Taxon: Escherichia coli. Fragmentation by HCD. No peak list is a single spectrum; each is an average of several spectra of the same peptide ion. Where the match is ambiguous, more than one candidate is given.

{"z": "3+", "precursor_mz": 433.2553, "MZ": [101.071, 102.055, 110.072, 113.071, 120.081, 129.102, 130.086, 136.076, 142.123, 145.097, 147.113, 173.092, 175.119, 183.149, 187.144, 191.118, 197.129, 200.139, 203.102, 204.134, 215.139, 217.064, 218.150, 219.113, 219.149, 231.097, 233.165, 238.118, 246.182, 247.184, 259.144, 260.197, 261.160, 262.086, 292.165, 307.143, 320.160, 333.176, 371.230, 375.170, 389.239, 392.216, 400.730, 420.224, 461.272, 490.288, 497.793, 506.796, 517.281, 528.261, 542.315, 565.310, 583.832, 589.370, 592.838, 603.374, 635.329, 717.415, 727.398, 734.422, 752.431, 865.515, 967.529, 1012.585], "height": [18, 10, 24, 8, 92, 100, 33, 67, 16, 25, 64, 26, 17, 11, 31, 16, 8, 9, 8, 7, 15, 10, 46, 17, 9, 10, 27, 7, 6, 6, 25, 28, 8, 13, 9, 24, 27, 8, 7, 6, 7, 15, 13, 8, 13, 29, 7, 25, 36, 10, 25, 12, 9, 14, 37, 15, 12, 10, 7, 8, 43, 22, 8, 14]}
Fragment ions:
  147.113 y1
  218.150 y2
  333.176 y3
  461.272 y4
  589.370 y5
  752.431 y6
  865.515 y7
  1012.585 y8
  506.796 y8++
  542.315 y9++
  592.838 y10++
  215.139 b2
  129.102 y1-H2O
  130.086 y1-NH3
  200.139 y2-H2O
  734.422 y6-H2O
  497.793 y8-H2O++
  583.832 y10-H2O++
  197.129 b2-H2O
  187.144 a2
  145.097 int TA-CO
  173.092 int TA
  191.118 int AF-CO
  219.113 int AF
  233.165 int FI-CO
  261.160 int FI
  292.165 int YK
  320.160 int TAF
  120.081 F immonium
  136.076 Y immonium
  219.149 y2 M+1
Rank 1: ITAFIYKKDAK
Assignment confidence: secure
Formula: C62H100N14O16; Theoretical neutral mass: 1296.7442 Da; Intensity explained: 66%; Cleavages seen: 10 of 10; Protein match: Protein YdgH (ydgH, P76177); Species: Escherichia coli; Stretches of unproven order: none